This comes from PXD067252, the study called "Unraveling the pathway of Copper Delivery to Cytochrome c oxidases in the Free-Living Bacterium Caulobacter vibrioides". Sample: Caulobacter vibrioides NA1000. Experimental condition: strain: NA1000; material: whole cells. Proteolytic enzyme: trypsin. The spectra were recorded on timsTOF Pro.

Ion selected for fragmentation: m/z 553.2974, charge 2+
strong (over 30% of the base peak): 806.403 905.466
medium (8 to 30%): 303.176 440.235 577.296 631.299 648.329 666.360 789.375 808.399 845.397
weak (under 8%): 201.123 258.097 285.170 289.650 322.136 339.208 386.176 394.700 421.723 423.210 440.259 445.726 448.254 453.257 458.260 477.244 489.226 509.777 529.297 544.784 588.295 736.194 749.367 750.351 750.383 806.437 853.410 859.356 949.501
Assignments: 303.176 (y2), 440.235 (y3), 577.296 (y4), 648.329 (y5), 749.367 (y6), 806.403 (y7), 905.466 (y8), 509.777 (y9 2+), 201.123 (b2), 458.260 (b5), 529.297 (b6), 666.360 (b7), 423.210 (y3-NH3), 631.299 (y5-NH3), 789.375 (y7-NH3), 394.700 (y7-H2O 2+), 339.208 (b4-H2O), 544.784 (parent-NH3 2+)
Candidate peptides: {"SLVGTAHHQR": "99%"}
Elemental formula: C46H76N18O14
Monoisotopic mass: 1104.5788 Da
Precursor mass error: +1.3 ppm
Matched intensity: 78%
Cleavages seen: 8 of 9
Protein: DNA 3'-5' helicase (uvrD, A0A0H3C7U0)
Position in protein: 506-515
Organism: Caulobacter vibrioides